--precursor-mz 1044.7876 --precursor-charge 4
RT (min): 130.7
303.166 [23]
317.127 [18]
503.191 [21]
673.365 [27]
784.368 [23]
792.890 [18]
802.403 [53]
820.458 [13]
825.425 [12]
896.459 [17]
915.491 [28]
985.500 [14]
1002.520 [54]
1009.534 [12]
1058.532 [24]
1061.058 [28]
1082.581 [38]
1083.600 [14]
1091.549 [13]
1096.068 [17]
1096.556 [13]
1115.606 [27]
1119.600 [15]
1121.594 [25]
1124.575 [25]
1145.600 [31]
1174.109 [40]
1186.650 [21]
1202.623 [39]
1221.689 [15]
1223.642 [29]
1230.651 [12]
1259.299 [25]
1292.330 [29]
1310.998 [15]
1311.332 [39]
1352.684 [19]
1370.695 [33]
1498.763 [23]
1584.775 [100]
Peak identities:
* 303.166 = y3
* 673.365 = y6
* 802.403 = y7
* 915.491 = y8
* 1002.520 = y9
* 1115.606 = y10
* 1186.650 = y11
* 317.127 = b3
* 503.191 = b5
* 784.368 = b8
* 1584.775 = b15
* 792.890 = b15^2
* 1061.058 = b20^2
* 1202.623 = b23^2
* 1310.998 = b38^3
* 985.500 = y9-NH3
* 1311.332 = b38^3 iso1
Candidate sequences:
#1 GMQADPALKPFAELDPPKLTPADLGEASEALSLERDVGLN: 90%
Modifications: none
Calculated mass: 4175.1096 Da
Precursor error: +2.8 ppm
Bond coverage: 14 of 39
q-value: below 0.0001
Taxon: Pseudomonas aeruginosa

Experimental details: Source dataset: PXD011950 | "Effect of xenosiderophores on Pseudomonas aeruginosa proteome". Organism: Pseudomonas aeruginosa PAO1. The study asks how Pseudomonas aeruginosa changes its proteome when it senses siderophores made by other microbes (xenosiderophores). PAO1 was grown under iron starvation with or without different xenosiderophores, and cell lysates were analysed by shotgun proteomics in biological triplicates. Experimental condition: strain: PAO1; material: cell lysate; medium: iron-starvation medium. Digested with trypsin. The instrument used was Q Exactive.